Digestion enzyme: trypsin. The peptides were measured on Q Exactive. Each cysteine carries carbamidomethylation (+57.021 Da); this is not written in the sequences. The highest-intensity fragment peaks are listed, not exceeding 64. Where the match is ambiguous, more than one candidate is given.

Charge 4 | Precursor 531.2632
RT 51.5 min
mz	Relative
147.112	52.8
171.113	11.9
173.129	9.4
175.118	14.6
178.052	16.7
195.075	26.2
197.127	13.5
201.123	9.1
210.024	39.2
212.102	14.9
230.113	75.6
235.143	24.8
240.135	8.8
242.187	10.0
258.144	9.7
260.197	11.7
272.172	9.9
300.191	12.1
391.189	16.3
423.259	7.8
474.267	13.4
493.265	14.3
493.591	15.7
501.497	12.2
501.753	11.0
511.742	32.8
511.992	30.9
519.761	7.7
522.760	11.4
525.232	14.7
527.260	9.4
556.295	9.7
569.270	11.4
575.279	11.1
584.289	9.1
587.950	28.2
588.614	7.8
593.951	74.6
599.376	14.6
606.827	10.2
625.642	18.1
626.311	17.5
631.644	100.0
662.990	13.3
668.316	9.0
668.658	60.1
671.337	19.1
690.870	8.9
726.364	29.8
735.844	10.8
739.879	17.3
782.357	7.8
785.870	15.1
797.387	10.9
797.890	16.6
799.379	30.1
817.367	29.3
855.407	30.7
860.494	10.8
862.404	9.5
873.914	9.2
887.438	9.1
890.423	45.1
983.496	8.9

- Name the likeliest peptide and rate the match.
  1. TQLGEDHEKTKESSEYLK (confidence 99%)

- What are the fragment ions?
  - 147.112: y1
- 171.113: int. LG
- 212.102: b2-H2O
- 230.113: b2
- 240.135: int. EK-H2O
- 242.187: y2-H2O
- 258.144: int. EK
- 260.197: y2
- 423.259: y3
- 493.591: y12+++
- 593.951: y15+++
- 606.827: y10++
- 631.644: y16+++
- 726.364: y6
- 739.879: y12++
- 785.870: b14++
- 797.387: y13++
- 797.890: y13++ M+1
- 855.407: y7
- 890.423: y15++
- 983.496: y8

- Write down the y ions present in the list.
  y1, y2, y3, y6, y7, y8, y10, y12, y13, y15 and y16.

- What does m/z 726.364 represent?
  m/z 726.364: y6, the last 6 residues (SSEYLK), charge 1+.

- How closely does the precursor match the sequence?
  Against the calculated m/z of 531.2629, the error is +0.5 ppm.